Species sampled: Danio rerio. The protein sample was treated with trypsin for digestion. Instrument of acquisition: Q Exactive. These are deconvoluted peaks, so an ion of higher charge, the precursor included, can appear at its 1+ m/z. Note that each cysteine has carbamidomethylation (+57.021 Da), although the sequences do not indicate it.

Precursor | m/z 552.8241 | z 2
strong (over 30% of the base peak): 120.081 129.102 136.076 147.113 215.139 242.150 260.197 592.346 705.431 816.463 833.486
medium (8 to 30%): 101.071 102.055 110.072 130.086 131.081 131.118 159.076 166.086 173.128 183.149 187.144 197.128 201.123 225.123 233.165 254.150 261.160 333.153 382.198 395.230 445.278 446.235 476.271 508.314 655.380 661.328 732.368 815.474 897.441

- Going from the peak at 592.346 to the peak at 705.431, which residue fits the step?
  A gap of 113.085 fits leucine or isoleucine (L/I), residue mass 113.084.

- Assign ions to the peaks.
  147.113 y1, 260.197 y2, 445.278 y4, 592.346 y5, 705.431 y6, 833.486 y7, 159.076 b2, 129.102 y1-H2O, 130.086 y1-NH3, 816.463 y7-NH3, 254.150 b3-H2O, 131.081 a2, 173.128 internal SI-CO, 201.123 internal SI, 233.165 internal LF-CO, 242.150 internal IQ, 261.160 internal LF, 333.153 internal FGQ, 101.071 immonium Q, 120.081 immonium F

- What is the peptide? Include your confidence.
    ASIQLFGQLK: 99%

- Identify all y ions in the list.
  y1, y2, y4, y5, y6 and y7.

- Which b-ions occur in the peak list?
  b2.